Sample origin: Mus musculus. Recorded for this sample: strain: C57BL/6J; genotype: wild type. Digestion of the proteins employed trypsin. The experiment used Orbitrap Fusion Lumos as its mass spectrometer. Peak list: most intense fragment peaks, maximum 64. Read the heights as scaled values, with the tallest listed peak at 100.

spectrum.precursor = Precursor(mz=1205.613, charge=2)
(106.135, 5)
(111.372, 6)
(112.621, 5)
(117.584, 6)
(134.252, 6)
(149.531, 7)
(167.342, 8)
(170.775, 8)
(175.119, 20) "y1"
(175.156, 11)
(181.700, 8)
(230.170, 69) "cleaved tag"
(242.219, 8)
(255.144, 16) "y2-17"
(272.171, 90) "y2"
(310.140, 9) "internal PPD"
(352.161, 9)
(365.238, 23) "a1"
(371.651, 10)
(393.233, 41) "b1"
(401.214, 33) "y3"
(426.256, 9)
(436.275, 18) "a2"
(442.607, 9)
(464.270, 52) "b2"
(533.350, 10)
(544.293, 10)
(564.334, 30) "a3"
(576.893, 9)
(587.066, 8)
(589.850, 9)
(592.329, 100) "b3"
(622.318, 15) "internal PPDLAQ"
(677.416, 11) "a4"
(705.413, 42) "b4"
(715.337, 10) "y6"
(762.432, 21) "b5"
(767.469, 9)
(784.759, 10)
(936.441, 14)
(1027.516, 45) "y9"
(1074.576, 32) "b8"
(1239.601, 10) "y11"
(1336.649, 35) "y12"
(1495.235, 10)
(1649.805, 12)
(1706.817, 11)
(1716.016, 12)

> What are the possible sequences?
[TMT6plex]-YAQLGPSQPPDLAQAQDEPR 99%

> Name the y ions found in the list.
y1, y2, y3, y6, y9, y11 and y12.